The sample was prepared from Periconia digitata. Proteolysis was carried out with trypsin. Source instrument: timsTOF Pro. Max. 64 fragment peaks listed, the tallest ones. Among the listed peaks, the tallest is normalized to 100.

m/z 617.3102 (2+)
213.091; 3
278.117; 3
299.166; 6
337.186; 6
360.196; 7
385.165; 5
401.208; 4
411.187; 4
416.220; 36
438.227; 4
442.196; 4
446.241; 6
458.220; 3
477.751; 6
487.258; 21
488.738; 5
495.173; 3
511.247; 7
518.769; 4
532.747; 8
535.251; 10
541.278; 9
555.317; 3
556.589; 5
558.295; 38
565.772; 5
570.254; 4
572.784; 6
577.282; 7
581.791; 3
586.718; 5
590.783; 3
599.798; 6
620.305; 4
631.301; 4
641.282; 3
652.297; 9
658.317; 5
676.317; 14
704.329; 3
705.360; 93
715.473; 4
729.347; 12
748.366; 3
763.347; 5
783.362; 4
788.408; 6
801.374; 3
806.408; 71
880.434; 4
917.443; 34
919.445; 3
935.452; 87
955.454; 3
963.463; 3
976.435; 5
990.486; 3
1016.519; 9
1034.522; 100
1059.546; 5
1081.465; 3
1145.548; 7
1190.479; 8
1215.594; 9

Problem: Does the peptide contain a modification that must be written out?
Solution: None to report.

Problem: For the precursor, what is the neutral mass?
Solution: 1232.606 Da = 2 × (m/z − 1.00728).

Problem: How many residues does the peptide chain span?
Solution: The peptide has 12 residues.

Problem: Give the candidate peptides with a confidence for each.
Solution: {"AQVETFAAGSPR": "99%"}

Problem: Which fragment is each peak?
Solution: 299.166 b_3; 411.187 b_4-NH3; 416.220 y_4; 458.220 int QVET; 487.258 y_5; 511.247 b_5-H2O; 558.295 y_6; 572.784 y_11-H2O++; 581.791 y_11++; 658.317 b_6-H2O; 676.317 b_6; 705.360 y_7; 729.347 b_7-H2O; 788.408 y_8-H2O; 801.374 b_8-NH3; 806.408 y_8; 917.443 y_9-H2O; 935.452 y_9; 1016.519 y_10-H2O; 1034.522 y_10; 1145.548 y_11-NH3

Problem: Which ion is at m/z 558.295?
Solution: m/z 558.295 is assigned as y_6, that is, the last 6 residues (AAGSPR), charge 1+.